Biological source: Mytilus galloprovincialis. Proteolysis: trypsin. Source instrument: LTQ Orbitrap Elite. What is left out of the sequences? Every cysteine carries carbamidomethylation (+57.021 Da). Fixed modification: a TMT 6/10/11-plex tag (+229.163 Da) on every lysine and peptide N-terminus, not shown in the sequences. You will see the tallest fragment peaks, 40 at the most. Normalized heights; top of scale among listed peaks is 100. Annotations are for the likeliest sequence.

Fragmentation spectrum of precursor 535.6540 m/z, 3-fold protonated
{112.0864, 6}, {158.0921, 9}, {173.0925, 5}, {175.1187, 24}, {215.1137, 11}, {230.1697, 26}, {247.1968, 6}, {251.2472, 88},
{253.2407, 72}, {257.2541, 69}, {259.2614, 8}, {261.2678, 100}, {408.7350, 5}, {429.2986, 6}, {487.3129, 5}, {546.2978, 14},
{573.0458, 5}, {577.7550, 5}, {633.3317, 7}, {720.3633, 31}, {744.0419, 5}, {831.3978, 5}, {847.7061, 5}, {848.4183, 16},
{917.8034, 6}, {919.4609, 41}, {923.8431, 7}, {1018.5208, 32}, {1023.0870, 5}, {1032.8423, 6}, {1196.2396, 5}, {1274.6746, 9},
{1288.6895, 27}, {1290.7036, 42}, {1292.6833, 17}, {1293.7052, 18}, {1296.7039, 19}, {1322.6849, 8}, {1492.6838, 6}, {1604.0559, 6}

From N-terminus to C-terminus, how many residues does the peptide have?
12 residues.

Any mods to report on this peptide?
No.

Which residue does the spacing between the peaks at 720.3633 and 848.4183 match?
The two peaks differ by 128.0550; this matches glutamine (Q), residue mass 128.0586.

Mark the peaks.
y1 +R 175.1187
y6 546.2978
y7 +S 633.3317
y8 +S 720.3633
y9 +Q 848.4183
y10 +A 919.4609
y11 +V 1018.5208
y1-NH3 158.0921
y2-NH3 215.1137
y9-NH3 831.3978
immonium R-NH3 112.0864
intact tag 230.1697

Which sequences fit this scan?
KVAQSSTGGVGR
Certainty: near certain, 99%

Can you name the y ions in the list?
y1, y6, y7, y8, y9, y10 and y11.